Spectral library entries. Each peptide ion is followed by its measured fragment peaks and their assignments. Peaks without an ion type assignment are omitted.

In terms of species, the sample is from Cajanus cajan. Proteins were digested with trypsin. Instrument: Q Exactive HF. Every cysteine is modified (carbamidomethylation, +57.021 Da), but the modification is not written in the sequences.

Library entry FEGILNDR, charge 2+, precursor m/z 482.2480
158.092	5	y1-NH3
175.119	39	y1
228.134	2	internal-LN
249.123	47	a2
273.119	4	y2-NH3
277.118	20	b2
290.146	2	y2
334.139	11	b3
387.162	7	y3-NH3
404.188	13	y3
500.246	6	y4-NH3
517.272	37	y4
630.355	7	y5
669.365	2	y6-H2O
687.377	100	y6
798.411	8	y7-H2O
816.421	22	y7
Match confidence: 99%

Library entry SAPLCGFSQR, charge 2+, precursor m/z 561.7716
131.081	11	a2
133.043	4	imm(C(cam))
158.092	3	y1-NH3
159.076	4	b2
175.119	15	y1
183.149	46	internal-PL-CO
211.144	14	internal-PL
218.060	1	internal-CG
256.129	4	b3
286.152	2	y2-NH3
365.127	3	internal-CGF
371.172	5	internal-PLC
373.184	3	y3-NH3
377.669	1	y6²⁺
390.209	6	y3
482.737	13	y8²⁺
537.277	5	y4
577.276	1	y5-NH3
594.299	36	y5
736.317	1	y6-H2O
737.304	6	y6-NH3
754.330	100	y6
867.414	44	y7
947.443	1	y8-NH3
964.467	24	y8
Match confidence: 99%

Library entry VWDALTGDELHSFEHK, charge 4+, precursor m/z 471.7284
130.086	18	y1-NH3
147.113	21	y1
159.076	12	internal-TG
159.092	40	imm(W)
173.056	14	internal-GD
187.071	8	internal-DA
225.098	9	internal-HS
245.077	13	internal-DE
249.098	8	internal-EH-H2O
251.150	9	internal-LH
258.160	25	a2
266.161	30	y2-H2O
267.109	11	internal-EH
274.103	19	internal-TGD
284.172	32	y2
286.155	37	b2
300.154	13	internal-DAL
302.097	15	internal-GDE
302.113	36	internal-WD
373.150	31	internal-WDA
383.684	9	y6-H2O²⁺
392.691	14	y6²⁺
395.203	10	y3-H2O
401.182	100	b3
403.146	8	internal-TGDE
413.214	7	y3
501.209	32	internal-HSFE
513.753	4	y8²⁺
542.273	4	y4-H2O
560.282	14	y4
562.264	8	y9-H2O²⁺
571.267	7	y9²⁺
590.773	10	y10-H2O²⁺
599.778	24	y10²⁺
629.302	12	y5-H2O
641.296	7	y11-H2O²⁺
647.315	43	y5
650.303	11	y11²⁺
766.363	17	y6-H2O
784.374	47	y6
897.456	10	y7
Match confidence: 99%

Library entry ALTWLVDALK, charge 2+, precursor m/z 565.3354
147.113	20	y1
157.133	100	a2
159.092	45	imm(W)
185.129	52	b2
215.101	15	internal-VD
260.139	19	internal-TW-CO
286.139	16	internal-VDA
288.134	28	internal-TW
331.233	25	y3
446.262	20	y4
545.328	66	y5
658.413	69	y6
844.490	56	y7
945.539	28	y8
Match confidence: 99%